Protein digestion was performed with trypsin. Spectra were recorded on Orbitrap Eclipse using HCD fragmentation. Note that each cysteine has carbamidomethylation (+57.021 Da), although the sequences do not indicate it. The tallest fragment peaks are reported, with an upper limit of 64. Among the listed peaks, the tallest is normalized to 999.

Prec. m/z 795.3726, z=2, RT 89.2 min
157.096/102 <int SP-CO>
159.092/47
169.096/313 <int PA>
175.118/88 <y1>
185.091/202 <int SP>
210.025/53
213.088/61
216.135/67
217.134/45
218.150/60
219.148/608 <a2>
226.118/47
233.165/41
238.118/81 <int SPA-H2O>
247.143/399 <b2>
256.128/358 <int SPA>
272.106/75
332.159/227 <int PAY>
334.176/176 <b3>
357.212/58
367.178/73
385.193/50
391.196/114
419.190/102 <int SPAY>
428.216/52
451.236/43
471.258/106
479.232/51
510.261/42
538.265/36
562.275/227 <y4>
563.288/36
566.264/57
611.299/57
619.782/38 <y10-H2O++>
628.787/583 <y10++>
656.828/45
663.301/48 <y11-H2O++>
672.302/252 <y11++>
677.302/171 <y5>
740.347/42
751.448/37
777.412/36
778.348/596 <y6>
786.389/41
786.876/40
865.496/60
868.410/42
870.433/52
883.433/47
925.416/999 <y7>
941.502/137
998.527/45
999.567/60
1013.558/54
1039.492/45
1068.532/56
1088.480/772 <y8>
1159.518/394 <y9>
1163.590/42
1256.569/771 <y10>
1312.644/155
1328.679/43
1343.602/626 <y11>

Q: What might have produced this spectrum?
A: FVSPAYFTDCNLR, 99%

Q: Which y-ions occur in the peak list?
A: y1, y4, y5, y6, y7, y8, y9, y10 and y11.

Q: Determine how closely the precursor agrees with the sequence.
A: The mass error is -2.4 ppm, as the calculated m/z is 795.3745.

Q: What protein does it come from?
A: alpha-mannosidase (I79_003606, G3H0F1), residues 47 to 59; number of other genes with the same peptide: 1.